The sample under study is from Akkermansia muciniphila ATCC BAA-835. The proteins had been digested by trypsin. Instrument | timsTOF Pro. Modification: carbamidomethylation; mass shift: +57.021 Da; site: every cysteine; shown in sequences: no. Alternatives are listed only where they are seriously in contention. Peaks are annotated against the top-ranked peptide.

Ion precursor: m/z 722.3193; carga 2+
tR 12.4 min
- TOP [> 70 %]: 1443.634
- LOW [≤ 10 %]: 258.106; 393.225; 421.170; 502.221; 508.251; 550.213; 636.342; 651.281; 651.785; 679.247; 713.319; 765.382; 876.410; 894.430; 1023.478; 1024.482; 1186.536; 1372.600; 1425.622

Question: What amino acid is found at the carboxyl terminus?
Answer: Arginine (R).

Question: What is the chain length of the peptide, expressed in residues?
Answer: Length: 12 residues.

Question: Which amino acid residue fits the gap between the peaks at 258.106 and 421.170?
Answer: Gap of 163.064 observed, consistent with residue mass 163.063 for tyrosine (Y).

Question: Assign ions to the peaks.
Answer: 258.106 (b3); 393.225 (y3); 421.170 (b4); 508.251 (y4); 550.213 (b5); 636.342 (y5); 651.281 (y10 2+); 651.785 (y10 2+ M+1); 679.247 (b6); 713.319 (precursor-H2O 2+); 765.382 (y6); 876.410 (y7-H2O); 894.430 (y7); 1023.478 (y8); 1024.482 (y8 M+1); 1186.536 (y9); 1372.600 (y11); 1443.634 (precursor)

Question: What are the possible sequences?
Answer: AADYEEEKDFAR (prob. 99%)